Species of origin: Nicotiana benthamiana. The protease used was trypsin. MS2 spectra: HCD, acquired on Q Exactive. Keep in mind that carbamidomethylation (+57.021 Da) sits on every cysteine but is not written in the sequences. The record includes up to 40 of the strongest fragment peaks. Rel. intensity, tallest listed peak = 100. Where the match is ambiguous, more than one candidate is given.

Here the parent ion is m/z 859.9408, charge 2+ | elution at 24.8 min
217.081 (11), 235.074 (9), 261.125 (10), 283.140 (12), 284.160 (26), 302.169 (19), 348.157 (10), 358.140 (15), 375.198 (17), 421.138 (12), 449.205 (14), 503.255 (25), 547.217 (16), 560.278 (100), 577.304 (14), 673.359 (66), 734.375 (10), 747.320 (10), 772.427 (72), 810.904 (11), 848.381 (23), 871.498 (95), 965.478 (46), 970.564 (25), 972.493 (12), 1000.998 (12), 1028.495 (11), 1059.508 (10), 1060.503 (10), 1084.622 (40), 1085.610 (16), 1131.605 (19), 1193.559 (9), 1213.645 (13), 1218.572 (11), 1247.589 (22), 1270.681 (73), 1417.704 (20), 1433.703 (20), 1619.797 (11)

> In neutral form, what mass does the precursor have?
1717.867 Da, from (m/z − 1.00728) × 2.

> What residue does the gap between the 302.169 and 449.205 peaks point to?
Taking the difference yields 147.036, in agreement with methionine (M) with oxidation, residue mass 147.035.

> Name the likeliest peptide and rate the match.
TSIM[+15.9949]GENVVVIGGAGGNK
How sure: secure
Alternatives: n/a

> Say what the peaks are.
y4 (375.198), y6 (503.255), y7 (560.278), y8 (673.359), y9 (772.427), y10 (871.498), y11 (970.564), y13 (1213.645), y14 (1270.681), y15 (1417.704), b3 (302.169), b4 (449.205), b8 (848.381), b3-H2O (284.160), b10-H2O (1028.495), int(IM[+15.9949]) (261.125), int(SIM[+15.9949]) (348.157)